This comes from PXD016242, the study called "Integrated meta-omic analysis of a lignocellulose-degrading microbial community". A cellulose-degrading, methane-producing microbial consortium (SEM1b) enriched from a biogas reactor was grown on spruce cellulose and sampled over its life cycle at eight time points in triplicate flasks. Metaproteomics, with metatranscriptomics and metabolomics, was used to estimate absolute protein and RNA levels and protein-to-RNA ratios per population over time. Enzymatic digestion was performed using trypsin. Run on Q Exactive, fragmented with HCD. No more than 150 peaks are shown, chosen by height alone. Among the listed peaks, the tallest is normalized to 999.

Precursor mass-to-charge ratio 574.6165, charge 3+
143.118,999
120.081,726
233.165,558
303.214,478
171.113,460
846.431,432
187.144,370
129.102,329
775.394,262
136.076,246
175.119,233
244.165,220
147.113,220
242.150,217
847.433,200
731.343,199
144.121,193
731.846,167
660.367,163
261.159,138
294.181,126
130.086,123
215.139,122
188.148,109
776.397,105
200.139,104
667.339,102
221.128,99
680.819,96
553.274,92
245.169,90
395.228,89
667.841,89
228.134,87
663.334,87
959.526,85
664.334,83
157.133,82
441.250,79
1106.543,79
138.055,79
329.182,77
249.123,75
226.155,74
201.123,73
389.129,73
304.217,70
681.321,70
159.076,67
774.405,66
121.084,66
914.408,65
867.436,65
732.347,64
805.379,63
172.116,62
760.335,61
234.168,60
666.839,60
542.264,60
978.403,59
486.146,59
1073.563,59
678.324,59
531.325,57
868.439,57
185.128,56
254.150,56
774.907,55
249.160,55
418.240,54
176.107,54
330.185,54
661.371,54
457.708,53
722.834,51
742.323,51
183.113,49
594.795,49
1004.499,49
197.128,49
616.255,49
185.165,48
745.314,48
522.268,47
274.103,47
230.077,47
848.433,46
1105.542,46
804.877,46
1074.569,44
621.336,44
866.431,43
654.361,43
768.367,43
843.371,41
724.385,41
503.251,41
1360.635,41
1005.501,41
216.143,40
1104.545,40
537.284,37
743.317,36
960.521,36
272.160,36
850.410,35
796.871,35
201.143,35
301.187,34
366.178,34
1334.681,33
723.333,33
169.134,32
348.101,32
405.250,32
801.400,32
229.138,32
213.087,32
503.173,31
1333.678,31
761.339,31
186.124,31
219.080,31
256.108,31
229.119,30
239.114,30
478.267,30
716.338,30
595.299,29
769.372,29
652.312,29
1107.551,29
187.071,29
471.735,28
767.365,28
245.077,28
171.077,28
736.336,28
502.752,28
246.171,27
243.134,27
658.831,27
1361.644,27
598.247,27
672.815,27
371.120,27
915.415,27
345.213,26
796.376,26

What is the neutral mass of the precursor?
With 1.00728 as the proton mass, (m/z − 1.00728) × 3 = 1720.828 Da.

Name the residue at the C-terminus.
R, that is, arginine.

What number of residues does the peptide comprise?
Residue count: 15.

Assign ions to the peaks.
| m/z | ion |
|---|---|
| 175.12 | y1 |
| 303.21 | y2 |
| 418.24 | y3 |
| 531.33 | y4 |
| 660.37 | y5 |
| 775.39 | y6 |
| 846.43 | y7 |
| 1073.56 | y9 |
| 537.28 | y9++ |
| 594.80 | y10++ |
| 652.31 | y11++ |
| 1360.64 | y12 |
| 680.82 | y12++ |
| 731.34 | y13++ |
| 804.88 | y14++ |
| 261.16 | b2 |
| 722.83 | y13-NH3++ |
| 745.31 | b7-H2O |
| 233.17 | a2 |
| 274.10 | int(TGD) |
| 389.13 | int(TGDD) |
| 120.08 | F immonium |
| 121.08 | F immonium M+1 |
| 234.17 | a2 M+1 |
| 304.22 | y2 M+1 |
| 595.30 | y10++ M+1 |
| 661.37 | y5 M+1 |
| 681.32 | y12++ M+1 |
| 723.33 | y13-NH3++ M+1 |
| 731.85 | y13++ M+1 |
| 732.35 | y13++ M+2 |
| 776.40 | y6 M+1 |
| 805.38 | y14++ M+1 |
| 847.43 | y7 M+1 |
| 848.43 | y7 M+2 |
| 1074.57 | y9 M+1 |
| 1361.64 | y12 M+1 |

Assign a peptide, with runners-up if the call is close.
IFTGDDNLADELDKR, 0.99

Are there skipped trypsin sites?
Missed cleavage count: 1; located after K14.

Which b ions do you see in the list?
b2.

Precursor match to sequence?
Calculated m/z: 574.6162; error: +0.5 ppm.